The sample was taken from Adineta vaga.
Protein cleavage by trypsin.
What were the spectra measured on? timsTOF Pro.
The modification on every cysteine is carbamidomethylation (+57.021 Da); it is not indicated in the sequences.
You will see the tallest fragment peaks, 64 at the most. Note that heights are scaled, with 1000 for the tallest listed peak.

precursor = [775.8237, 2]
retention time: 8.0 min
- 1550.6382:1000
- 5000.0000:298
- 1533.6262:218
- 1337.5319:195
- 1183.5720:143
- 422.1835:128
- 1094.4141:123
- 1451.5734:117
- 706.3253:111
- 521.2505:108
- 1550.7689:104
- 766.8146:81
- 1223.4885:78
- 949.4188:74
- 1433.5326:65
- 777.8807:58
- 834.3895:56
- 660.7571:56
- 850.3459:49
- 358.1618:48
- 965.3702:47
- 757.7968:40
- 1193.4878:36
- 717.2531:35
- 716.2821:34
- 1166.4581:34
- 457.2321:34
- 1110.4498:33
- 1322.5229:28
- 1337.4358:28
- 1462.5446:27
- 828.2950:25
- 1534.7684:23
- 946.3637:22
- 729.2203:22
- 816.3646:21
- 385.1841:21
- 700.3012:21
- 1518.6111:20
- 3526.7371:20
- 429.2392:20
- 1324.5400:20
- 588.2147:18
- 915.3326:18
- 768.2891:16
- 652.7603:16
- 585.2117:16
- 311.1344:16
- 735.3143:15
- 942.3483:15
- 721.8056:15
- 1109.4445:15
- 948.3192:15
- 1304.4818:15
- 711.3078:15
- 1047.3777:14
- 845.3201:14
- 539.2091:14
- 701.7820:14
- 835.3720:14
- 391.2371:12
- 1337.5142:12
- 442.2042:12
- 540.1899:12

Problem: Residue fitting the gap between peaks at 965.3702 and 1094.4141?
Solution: That is a gap of 129.0439, so it matches glutamate (E) (residue mass 129.0426).

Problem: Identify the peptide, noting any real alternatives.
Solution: VEEVEDDDDDDKK
P(correct): 99%

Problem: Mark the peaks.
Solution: b3+ 358.16 | b4+ 457.23 | y11-H2O++ 652.76 | y6+ 735.31 | parent-H2O++ 766.81 | y7+ 850.35 | y8+ 965.37 | y9+ 1094.41 | y10+ 1193.49 | y11+ 1322.52 | y12+ 1451.57 | parent+ 1550.64

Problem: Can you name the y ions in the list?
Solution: y6, y7, y8, y9, y10, y11 and y12.